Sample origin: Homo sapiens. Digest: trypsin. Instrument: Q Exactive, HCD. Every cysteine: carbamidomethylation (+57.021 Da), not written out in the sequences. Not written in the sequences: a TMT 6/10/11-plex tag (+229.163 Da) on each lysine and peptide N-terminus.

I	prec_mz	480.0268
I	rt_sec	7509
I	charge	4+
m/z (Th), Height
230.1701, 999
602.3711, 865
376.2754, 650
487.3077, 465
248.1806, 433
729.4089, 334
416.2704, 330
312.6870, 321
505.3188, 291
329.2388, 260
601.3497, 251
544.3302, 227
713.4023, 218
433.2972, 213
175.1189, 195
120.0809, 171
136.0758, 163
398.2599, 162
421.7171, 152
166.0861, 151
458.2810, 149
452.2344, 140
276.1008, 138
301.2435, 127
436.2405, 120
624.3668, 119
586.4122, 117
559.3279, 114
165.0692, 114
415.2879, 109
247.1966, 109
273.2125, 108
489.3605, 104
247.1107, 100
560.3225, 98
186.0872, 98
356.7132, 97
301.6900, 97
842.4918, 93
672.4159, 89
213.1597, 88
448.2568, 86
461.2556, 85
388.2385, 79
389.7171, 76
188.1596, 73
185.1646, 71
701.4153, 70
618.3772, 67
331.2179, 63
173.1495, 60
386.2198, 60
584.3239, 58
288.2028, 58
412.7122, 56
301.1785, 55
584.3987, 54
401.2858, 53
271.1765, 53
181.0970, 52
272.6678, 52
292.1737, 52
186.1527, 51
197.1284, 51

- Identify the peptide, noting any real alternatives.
    VSQGQLVVM(ox)QPEK 0.99

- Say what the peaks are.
  185.1646 is internal LV-CO | 186.0872 is internal QG | 213.1597 is internal LV | 230.1701 is whole tag | 247.1107 is internal VM(ox) | 276.1008 is internal M(ox)Q | 301.2435 is a1 | 301.6900 is y3 2+ | 329.2388 is b1 | 356.7132 is y4-H2O 2+ | 376.2754 is y1 | 398.2599 is b2-H2O | 416.2704 is b2 | 487.3077 is y2-H2O | 505.3188 is y2 | 544.3302 is b3 | 584.3239 is b4-NH3 | 601.3497 is b4 | 602.3711 is y3 | 701.4153 is a5 | 713.4023 is y4-NH3 | 729.4089 is b5 | 842.4918 is b6